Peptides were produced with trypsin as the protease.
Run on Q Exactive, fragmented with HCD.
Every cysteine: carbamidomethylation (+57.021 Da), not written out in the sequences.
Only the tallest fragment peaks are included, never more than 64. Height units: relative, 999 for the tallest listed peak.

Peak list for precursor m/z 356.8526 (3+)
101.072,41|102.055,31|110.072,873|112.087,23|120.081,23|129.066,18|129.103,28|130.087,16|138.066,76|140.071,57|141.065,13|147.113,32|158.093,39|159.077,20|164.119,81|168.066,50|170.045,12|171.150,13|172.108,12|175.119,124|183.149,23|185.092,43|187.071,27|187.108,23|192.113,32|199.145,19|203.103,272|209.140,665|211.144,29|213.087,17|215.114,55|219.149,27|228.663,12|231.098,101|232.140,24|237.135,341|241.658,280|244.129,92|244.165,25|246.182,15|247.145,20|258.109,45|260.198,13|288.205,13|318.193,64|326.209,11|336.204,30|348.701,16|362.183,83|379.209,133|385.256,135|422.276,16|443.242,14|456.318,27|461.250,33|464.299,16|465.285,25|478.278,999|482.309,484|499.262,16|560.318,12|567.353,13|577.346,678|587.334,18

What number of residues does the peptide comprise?
Length: 9 residues.

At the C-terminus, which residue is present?
That is arginine (R).

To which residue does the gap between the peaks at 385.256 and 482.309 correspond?
Observed 97.053, residue mass 97.053, matched to proline (P).

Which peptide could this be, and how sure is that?
  ADDREPPLR: firm, 99%

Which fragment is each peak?
E immonium = 102.055, R-NH3 immonium = 112.087, y1-NH3+ = 158.093, a2+ = 159.077, y1+ = 175.119, b2+ = 187.071, y4++ = 241.658, y2+ = 288.205, y3+ = 385.256, y4-H2O+ = 464.299, y4-NH3+ = 465.285, y4+ = 482.309, y8++ = 499.262